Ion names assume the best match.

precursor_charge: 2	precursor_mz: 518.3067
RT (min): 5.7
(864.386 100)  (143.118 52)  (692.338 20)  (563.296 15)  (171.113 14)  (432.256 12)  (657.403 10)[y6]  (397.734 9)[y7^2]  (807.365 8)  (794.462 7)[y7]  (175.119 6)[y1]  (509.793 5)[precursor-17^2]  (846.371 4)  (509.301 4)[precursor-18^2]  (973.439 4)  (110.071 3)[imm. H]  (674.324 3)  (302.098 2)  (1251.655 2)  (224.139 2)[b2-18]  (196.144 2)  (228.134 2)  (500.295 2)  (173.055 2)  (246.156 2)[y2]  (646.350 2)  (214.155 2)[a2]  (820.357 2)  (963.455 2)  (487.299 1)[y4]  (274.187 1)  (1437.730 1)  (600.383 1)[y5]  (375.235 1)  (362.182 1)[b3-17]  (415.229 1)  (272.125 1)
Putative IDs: {"QLHGLLQAR": 0.99}
Modifications: none | Chemical formula: C45H78N16O12 | Explained intensity: 17% | Neutral mass: 1034.599 Da | Order not fixed by the main ion series: Q1-L2, L6-Q7

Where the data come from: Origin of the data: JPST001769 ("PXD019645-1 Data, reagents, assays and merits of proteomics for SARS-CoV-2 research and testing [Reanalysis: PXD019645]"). The protease here was trypsin. The data come from Orbitrap Fusion Lumos.